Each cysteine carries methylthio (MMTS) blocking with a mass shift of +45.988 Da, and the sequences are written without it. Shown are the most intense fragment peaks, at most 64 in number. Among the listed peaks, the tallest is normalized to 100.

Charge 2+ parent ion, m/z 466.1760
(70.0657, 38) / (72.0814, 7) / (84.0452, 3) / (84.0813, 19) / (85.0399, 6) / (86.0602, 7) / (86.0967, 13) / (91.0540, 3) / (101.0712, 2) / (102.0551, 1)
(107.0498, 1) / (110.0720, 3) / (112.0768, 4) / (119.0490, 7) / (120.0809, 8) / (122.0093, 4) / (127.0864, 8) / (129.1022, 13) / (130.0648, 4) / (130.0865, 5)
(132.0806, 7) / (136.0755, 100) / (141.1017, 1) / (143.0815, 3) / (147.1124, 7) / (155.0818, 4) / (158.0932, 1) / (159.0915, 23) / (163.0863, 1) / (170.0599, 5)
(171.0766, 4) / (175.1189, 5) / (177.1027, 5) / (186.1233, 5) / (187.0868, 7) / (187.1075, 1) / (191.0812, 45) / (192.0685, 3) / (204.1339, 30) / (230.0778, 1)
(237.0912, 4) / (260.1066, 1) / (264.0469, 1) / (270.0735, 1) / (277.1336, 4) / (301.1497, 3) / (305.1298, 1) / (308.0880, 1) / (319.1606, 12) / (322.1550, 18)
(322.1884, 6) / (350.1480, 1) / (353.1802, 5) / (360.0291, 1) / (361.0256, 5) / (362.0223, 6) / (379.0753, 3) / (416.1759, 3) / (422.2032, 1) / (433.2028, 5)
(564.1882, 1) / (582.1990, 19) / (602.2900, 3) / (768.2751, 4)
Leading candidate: YWCNDGK, confident, 99%
PTMs: only the fixed ones
Elemental formula: C40H54N10O12S2
Monoisotopic mass: 930.3364 Da
Intensity explained: 52%
Bond coverage: 6 of 6
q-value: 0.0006
From protein: Lysozyme C (LYZ, P61626)
Position in protein: 81-87
Taxon: Homo sapiens
Order taken from the database: none
Matched peaks: 84.08 -> imm(K-NH3); 129.10 -> y1-H2O; 130.09 -> y1-NH3; 136.08 -> imm(Y); 147.11 -> y1; 159.09 -> imm(W); 186.12 -> y2-H2O; 187.11 -> y2-NH3; 204.13 -> y2; 230.08 -> int. ND; 264.05 -> int. CN; 301.15 -> y3-H2O; 319.16 -> y3; 322.16 -> a2; 350.15 -> b2; 379.08 -> int. CND; 416.18 -> y4-NH3; 433.20 -> y4; 564.19 -> y5-H2O; 582.20 -> y5; 768.28 -> y6

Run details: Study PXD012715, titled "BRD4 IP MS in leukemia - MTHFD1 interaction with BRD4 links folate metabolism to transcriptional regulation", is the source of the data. Species of origin: Homo sapiens. Proteolytic enzyme: trypsin. Acquisition details: instrument Q Exactive, fragmentation HCD.